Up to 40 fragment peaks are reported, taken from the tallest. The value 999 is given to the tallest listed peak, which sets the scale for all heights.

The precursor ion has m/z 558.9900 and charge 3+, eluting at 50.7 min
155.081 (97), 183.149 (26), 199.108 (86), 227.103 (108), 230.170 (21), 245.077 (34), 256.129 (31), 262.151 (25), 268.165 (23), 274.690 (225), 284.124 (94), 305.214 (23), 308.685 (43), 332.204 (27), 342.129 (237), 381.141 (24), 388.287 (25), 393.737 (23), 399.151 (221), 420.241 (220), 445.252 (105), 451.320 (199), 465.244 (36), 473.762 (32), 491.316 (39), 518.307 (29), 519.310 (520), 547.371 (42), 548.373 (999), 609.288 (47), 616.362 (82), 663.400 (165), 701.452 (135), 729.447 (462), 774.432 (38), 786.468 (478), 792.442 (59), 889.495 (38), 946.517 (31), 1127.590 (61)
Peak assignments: {"451.320": "y1 +K[TMTpro]", "548.373": "y2 +P", "274.690": "y2(2+)", "663.400": "y3 +D", "332.204": "y3(2+)", "792.442": "y4 +E", "889.495": "y5 +P", "445.252": "y5(2+)", "946.517": "y6 +G", "473.762": "y6(2+)", "420.241": "b1 +[TMTpro]-D", "519.310": "b2 +V", "616.362": "b3 +P", "729.447": "b4 +L", "786.468": "b5 +G", "1127.590": "b8 +PED", "774.432": "y4-H2O", "465.244": "y6-NH3(2+)", "491.316": "a2", "701.452": "a4", "155.081": "internal GP", "199.108": "internal PE-CO", "227.103": "internal PE", "245.077": "internal ED", "268.165": "internal PLG", "284.124": "internal GPE", "342.129": "internal PED", "399.151": "internal GPED", "609.288": "internal PLGPED", "305.214": "cleaved tag"}
Candidates:
1. [TMTpro]-DVPLGPEDPK[TMTpro], 99%
Modifications: a TMTpro tag on the N-terminus and a TMTpro tag on K10
Chemical formula: C63[13C]14H125N13[15N]4O23
Calculated monoisotopic mass: 1673.9485 Da
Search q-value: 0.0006
From protein: Neurofascin (Nfasc, Q810U3)
Residues: 1146-1155
Precursor neutral mass: 1673.948 Da
Order not shown by the fragments: none

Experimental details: This sample is of Mus musculus origin. Sample details: extract: streptavidin-enriched biotinylated proteins; fraction: fraction 3. enzyme=trypsin. MS2 fragmentation method: HCD.